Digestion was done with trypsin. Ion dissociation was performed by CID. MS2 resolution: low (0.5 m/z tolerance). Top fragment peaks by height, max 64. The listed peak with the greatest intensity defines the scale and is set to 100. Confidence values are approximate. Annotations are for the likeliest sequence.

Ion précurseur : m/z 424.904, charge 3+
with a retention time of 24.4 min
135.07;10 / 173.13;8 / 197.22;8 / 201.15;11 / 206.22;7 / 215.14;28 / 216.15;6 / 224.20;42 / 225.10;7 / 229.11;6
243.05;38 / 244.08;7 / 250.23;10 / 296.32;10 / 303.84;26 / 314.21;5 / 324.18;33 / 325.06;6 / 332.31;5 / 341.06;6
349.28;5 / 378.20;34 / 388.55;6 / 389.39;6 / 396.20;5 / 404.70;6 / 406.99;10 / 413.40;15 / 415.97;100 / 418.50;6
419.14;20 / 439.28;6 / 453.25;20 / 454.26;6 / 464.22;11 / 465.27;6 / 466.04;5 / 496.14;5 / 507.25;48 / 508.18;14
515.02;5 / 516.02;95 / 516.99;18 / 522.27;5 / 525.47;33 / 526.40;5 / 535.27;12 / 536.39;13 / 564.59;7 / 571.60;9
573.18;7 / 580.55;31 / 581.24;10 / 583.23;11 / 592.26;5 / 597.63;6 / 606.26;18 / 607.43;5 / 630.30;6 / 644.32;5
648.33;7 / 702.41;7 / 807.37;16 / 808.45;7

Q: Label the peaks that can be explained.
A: 415.97 (y7++), 516.02 (y9++), 224.20 (y2+), 243.05 (b2+), 525.47 (b9++), 580.55 (y10++), 215.14 (a2+), 419.14 (precursor-H2O+++), 583.23 (y5+), 135.07 (y1-H2O+), 314.21 (b3+)

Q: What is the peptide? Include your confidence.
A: IEAQNK[Label:13C(6)]PFDAK[Label:13C(6)] (confidence 0.98)

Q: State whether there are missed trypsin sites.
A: The peptide contains none.

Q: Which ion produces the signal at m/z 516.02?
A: The ion y9++ accounts for m/z 516.02: the last 9 residues (AQNKPFDAK), charge 2+.

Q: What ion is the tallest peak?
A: Ion y7++ is the peak at m/z 415.97: the last 7 residues (NKPFDAK), charge 2+.

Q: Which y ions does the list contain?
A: y2, y5, y7, y9 and y10.